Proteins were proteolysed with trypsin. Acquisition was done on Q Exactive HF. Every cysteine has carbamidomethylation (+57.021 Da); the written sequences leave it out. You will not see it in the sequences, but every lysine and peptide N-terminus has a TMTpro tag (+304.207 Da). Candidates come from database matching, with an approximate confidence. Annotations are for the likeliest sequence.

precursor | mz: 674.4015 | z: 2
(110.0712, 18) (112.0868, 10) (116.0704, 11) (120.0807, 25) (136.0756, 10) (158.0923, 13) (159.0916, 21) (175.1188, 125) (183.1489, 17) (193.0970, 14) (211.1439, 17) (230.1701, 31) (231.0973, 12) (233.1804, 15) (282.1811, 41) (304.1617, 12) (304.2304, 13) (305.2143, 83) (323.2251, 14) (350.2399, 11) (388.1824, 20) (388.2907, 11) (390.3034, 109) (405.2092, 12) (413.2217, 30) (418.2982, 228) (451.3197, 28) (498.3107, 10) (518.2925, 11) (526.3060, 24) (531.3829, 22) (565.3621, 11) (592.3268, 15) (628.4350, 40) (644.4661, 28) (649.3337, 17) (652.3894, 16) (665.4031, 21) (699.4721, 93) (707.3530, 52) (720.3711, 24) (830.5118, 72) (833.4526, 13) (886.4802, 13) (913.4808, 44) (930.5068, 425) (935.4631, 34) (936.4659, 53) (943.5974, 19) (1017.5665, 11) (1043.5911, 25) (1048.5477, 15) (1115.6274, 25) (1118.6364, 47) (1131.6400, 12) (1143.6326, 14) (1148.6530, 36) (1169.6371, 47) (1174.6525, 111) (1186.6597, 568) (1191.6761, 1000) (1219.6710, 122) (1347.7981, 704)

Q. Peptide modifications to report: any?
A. No.

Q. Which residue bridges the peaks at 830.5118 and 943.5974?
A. Subtraction gives 113.0856, which matches the residue mass of leucine or isoleucine (L/I) (113.0841).

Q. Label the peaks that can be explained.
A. {"y1+": 175.1188, "y2+": 304.1617, "y3+": 405.2092, "y4+": 518.2925, "y5+": 649.3337, "y6+": 720.3711, "y7+": 833.4526, "y8+": 930.5068, "b1+": 418.2982, "b3+": 628.4350, "b4+": 699.4721, "b5+": 830.5118, "b6+": 943.5974, "y1-NH3+": 158.0923, "y3-NH3+": 388.1824, "y8-NH3+": 913.4808, "a1+": 390.3034, "parent-H2O++": 665.4031, "parent+": 1347.7981, "PLA internal": 282.1811, "PLAM internal": 413.2217, "PLAML internal": 526.3060, "imm R-NH3": 112.0868, "tag ion": 305.2143}

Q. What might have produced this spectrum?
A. {"LPLAMLTER": "confident, 99%"}

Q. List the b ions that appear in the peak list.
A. b1, b3, b4, b5 and b6.